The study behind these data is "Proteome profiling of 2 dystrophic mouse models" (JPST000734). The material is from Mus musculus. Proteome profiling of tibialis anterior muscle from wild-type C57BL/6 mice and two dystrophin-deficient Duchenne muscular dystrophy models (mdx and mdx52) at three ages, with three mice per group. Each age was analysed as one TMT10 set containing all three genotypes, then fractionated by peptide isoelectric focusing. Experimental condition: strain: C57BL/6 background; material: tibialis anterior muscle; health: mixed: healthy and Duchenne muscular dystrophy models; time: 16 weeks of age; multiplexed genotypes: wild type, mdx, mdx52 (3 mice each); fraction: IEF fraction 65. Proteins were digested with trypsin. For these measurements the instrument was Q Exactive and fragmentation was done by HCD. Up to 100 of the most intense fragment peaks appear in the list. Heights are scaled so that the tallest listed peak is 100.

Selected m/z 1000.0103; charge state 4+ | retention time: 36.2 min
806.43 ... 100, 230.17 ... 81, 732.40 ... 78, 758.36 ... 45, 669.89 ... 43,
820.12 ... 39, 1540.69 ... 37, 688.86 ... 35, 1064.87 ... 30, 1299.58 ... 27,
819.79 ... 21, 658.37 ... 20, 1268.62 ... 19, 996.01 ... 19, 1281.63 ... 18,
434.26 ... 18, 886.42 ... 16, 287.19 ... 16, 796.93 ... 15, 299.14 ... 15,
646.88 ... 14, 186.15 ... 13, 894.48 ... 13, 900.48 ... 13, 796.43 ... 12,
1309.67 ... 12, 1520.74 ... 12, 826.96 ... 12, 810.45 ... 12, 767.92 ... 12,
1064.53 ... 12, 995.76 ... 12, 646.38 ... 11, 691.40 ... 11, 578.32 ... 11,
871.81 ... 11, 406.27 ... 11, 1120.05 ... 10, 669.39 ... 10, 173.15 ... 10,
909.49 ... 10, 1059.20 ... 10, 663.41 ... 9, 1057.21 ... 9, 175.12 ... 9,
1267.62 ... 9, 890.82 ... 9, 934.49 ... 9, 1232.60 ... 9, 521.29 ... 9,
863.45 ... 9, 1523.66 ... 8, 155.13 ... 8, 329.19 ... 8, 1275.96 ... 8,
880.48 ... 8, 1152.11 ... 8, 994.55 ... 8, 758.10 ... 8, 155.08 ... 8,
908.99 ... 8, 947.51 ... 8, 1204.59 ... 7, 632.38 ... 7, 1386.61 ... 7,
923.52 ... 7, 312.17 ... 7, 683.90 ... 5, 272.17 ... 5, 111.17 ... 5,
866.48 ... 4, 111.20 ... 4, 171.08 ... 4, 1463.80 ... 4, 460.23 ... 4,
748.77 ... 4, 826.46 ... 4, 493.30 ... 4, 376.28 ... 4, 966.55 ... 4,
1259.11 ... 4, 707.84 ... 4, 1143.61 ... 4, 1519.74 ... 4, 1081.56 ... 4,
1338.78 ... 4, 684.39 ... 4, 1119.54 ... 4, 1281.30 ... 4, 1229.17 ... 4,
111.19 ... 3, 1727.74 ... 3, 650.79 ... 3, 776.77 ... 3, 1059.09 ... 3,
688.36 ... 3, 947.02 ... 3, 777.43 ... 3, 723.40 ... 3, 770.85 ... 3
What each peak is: y1 (175.12); y2 (272.17); y3 (329.19); y4 (460.23); y7 (758.36); y9 (886.42); y13 (1299.58); y14 (1386.61); y16 (1540.69); y16^2+ (770.85); y21^2+ (1119.54); y25^2+ (1267.62); y30^3+ (1064.53); b1 (287.19); b2 (434.26); b3 (521.29); b4 (578.32); b5 (691.40); b6 (806.43); b7 (863.45); b8 (934.49); b9^2+ (646.38); b11 (1463.80); b11^2+ (732.40); b12^2+ (767.92); b13^2+ (796.43); b15^2+ (880.48); b16^2+ (908.99); b19^3+ (776.77); b20^2+ (1229.17); b20^3+ (819.79); y3-NH3 (312.17); y16-NH3 (1523.66); y25-NH3^2+ (1259.11); b11-H2O^2+ (723.40); a2 (406.27); a3 (493.30); a5 (663.41); precursor-NH3^4+ (995.76); int GP (155.08); int P[Oxidation]G (171.08); int P[Oxidation]GQ (299.14); whole tag (230.17); b9^2+ isotope (646.88); b13^2+ isotope (796.93); b20^3+ isotope (820.12); b16^2+ isotope (909.49); precursor-NH3^4+ isotope (996.01); y30^3+ isotope (1064.87)
Peptide matches: {"[TMT6plex]-GFSGLDGAK[TMT6plex]GDAGPAGPK[TMT6plex]GEPGSP[Oxidation]GENGAP[Oxidation]GQMGPR": 0.70}